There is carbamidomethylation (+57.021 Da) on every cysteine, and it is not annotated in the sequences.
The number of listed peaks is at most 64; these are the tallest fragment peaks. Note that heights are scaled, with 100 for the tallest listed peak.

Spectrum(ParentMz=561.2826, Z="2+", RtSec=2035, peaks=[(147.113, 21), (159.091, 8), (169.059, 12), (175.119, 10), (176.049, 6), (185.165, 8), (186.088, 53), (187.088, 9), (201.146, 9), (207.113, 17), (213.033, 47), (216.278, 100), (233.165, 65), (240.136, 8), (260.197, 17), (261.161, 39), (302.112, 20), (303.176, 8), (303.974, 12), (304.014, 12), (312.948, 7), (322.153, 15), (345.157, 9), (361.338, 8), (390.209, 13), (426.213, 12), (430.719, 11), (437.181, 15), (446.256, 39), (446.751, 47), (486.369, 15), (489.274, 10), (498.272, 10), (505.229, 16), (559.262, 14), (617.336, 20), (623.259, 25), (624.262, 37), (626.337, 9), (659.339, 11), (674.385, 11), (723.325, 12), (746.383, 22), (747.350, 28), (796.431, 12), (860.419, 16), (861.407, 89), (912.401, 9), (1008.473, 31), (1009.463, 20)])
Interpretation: IFDEQVSQR
Assignment confidence: almost certain
Alternatives: none found
PTMs: none
Formula: C48H76N14O17
Calculated monoisotopic mass: 1120.5513 Da
Explained intensity: 30%
Bond coverage: 8 of 8
Species: Danio rerio
Ions assigned: 175.119 y1, 303.176 y2, 390.209 y3, 489.274 y4, 617.336 y5, 746.383 y6, 861.407 y7, 1008.473 y8, 261.161 b2, 505.229 b4, 233.165 a2

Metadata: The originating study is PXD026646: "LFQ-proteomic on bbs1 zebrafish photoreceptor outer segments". Taxon: Danio rerio. Experimental condition: material: photoreceptor outer segments (retina); genotype: bbs1 knockout; time: adult, 5 months; extract: sucrose gradient enriched outer segments. The peptides result from digestion with trypsin. Peptides were fragmented with HCD and the spectra were recorded on Q Exactive HF.